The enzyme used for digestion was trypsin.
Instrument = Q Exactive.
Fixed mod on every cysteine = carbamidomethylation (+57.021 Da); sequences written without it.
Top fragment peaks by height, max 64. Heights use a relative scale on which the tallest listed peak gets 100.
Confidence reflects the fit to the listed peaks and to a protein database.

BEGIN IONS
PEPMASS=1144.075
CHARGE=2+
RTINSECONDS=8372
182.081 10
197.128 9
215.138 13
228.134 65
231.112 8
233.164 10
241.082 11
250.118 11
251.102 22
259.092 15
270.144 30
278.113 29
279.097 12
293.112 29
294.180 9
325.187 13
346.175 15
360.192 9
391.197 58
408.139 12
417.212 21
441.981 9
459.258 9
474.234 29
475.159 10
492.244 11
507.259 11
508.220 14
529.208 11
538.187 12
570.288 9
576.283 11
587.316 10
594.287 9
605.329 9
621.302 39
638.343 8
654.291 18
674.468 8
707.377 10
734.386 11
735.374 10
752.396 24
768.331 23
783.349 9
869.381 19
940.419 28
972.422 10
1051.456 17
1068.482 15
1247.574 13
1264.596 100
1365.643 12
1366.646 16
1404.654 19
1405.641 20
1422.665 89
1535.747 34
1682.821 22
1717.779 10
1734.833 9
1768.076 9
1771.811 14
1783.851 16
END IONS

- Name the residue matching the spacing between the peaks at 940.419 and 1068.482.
  The two peaks differ by 128.063; this matches glutamine (Q), residue mass 128.059.

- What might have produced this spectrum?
  INYLTFIGTPVQATNMNDFK
Certainty: 0.99

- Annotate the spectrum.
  {"y2": 294.180, "y5": 654.291, "y6": 768.331, "y7": 869.381, "y8": 940.419, "y9": 1068.482, "y11": 1264.596, "y12": 1365.643, "y13": 1422.665, "y14": 1535.747, "y15": 1682.821, "y16": 1783.851, "b2": 228.134, "b3": 391.197, "b5": 605.329, "b6": 752.396, "y9-NH3": 1051.456, "y11-NH3": 1247.574, "y13-H2O": 1404.654, "y13-NH3": 1405.641, "b5-H2O": 587.316, "b6-H2O": 734.386, "b6-NH3": 735.374, "internal-PV": 197.128, "internal-LT": 215.138, "internal-NY-CO": 250.118, "internal-NY": 278.113, "internal-PVQ": 325.187, "internal-NMND": 475.159, "internal-NYLT": 492.244, "y12+i": 1366.646}

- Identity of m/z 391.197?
  At m/z 391.197 the ion is b3, which denotes the first 3 residues (INY), charge 1+.

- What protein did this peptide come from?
  Thioredoxin-like 1 (TXNL1, A0A671V7N9), residues 260 to 279.

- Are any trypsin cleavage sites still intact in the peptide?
  Missed cleavages: none.